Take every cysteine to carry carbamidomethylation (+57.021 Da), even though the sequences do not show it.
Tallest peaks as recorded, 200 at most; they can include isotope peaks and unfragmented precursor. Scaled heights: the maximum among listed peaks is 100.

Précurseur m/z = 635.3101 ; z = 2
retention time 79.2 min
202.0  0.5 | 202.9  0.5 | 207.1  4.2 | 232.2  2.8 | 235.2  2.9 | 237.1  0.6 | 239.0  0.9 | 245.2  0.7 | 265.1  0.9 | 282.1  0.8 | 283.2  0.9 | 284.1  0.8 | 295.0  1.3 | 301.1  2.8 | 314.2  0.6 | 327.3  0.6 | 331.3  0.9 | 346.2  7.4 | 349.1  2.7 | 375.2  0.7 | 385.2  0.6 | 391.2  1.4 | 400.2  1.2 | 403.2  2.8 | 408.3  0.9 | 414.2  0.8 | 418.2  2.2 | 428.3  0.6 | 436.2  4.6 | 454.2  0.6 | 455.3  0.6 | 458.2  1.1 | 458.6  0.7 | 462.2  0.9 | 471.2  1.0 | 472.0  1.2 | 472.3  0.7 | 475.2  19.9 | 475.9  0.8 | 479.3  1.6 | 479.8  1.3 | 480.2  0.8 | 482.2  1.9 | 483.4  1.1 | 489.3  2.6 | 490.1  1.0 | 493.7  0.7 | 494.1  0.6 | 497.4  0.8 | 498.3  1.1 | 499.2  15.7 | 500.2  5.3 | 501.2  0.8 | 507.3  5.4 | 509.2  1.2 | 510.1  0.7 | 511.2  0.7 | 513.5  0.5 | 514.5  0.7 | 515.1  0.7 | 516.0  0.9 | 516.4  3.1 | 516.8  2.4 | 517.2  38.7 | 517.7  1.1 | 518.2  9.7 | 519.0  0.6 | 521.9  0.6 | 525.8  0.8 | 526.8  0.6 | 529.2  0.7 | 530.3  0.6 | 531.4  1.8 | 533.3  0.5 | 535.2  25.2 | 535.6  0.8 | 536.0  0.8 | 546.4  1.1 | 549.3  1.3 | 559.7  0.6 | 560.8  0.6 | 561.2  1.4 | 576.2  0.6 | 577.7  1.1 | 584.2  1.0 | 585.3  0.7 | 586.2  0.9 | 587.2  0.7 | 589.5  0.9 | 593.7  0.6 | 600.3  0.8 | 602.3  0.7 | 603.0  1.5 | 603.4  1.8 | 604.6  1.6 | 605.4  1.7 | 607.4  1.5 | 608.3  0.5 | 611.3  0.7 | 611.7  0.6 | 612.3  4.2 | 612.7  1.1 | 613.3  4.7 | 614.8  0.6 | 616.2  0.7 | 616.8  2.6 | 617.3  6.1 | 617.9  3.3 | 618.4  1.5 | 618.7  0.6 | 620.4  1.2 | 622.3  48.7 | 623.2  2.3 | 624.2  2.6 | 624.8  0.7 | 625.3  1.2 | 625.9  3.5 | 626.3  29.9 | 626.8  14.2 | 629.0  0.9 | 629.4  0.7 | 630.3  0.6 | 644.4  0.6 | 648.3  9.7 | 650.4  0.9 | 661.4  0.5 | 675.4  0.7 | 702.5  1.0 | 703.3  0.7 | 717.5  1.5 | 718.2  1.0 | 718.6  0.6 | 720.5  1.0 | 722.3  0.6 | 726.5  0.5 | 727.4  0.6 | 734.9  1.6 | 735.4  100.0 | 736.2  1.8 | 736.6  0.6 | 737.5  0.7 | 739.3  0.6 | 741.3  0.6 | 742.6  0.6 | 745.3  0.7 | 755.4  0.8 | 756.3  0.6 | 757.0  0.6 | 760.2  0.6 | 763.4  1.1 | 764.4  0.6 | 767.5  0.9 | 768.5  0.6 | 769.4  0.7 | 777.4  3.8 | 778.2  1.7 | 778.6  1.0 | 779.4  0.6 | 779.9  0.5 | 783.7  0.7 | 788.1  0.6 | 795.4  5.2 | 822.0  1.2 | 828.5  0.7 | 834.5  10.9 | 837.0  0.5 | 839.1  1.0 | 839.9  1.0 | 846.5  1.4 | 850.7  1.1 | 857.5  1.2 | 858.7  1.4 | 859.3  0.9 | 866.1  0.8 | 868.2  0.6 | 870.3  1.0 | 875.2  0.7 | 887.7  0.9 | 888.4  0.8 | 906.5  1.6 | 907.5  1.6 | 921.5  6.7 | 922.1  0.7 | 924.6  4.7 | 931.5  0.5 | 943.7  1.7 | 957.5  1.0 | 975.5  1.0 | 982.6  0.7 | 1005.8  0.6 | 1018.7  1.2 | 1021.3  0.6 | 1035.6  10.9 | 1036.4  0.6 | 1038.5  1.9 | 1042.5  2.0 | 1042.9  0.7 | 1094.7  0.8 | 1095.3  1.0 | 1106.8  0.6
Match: SFNSVIFENGR [0.99]
Error: -7.3 ppm; Explained intensity: 61%; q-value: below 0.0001; Protein match: Choline/carnitine acyltransferase domain-containing protein (AB1Y20_020186, A0AB34JXE7); Observed mass: 1268.606 Da; Residues the ladder does not order: S1-F2, G10-R11
Ion assignments: [(232.2, "y2"), (346.2, "y3"), (475.2, "y4"), (622.3, "y5"), (735.4, "y6"), (834.5, "y7"), (921.5, "y8"), (1035.6, "y9"), (235.2, "b2"), (349.1, "b3"), (436.2, "b4"), (535.2, "b5"), (648.3, "b6"), (795.4, "b7"), (924.6, "b8"), (418.2, "b4-H2O"), (517.2, "b5-H2O"), (777.4, "b7-H2O"), (207.1, "a2"), (507.3, "a5"), (626.3, "parent-H2O^2+"), (623.2, "y5 isotope"), (736.2, "y6 isotope"), (1036.4, "y9 isotope")]

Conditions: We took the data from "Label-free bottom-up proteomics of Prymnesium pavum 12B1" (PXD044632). The sample originates from Prymnesium parvum. Bottom-up label-free proteomics of the haptophyte alga Prymnesium parvum strain 12B1, aimed at finding tryptic peptides that confirm expression of the putative giant PKZILLA polyketide synthase proteins. One cell pellet was digested and injected three times as technical replicates. Sample conditions: strain: 12B1; material: lyophilized cell pellet; extract: tryptic peptides (urea/SDS lysate). Protease for the digest: trypsin. The measurements used Orbitrap Fusion as the mass spectrometer and CID for fragmentation. Fragment masses are of low resolution, good to about 0.5 m/z.